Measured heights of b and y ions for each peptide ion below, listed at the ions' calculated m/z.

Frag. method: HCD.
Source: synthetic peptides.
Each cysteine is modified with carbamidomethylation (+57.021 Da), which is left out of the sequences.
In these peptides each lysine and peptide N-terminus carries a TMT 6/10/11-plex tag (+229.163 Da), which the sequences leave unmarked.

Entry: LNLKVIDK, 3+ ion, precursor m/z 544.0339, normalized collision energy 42
343.254 (3913) b1
376.276 (9999) y1
457.297 (3188) b2
464.323 (3479) b4^2
491.303 (2898) y2
513.857 (2610) b5^2
530.860 (1449) y5^2
570.381 (2610) b3
587.402 (1739) y6^2
604.387 (3188) y3
627.913 (3479) b7^2
644.424 (2610) y7^2
703.455 (2754) y4
927.639 (290) b4

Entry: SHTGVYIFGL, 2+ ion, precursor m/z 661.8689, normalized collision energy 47
132.102 (1000) y1
189.123 (1428) y2
317.202 (2428) b1
336.192 (286) y3
356.203 (3713) b5^2
437.735 (286) b6^2
454.261 (5285) b2
555.309 (2142) b3
612.339 (9999) y5
711.408 (5568) y6
874.462 (1000) b6

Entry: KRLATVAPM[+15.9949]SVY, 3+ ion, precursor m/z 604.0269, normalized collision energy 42
182.081 (700) y1
281.150 (100) y2
372.268 (200) b2^2
464.329 (200) b4^2
514.853 (1999) b5^2
564.387 (4699) b6^2
599.905 (9999) b7^2
648.432 (1500) b8^2
721.950 (700) b9^2
765.466 (100) b10^2
1028.698 (200) b5
1127.766 (200) b6
1198.804 (400) b7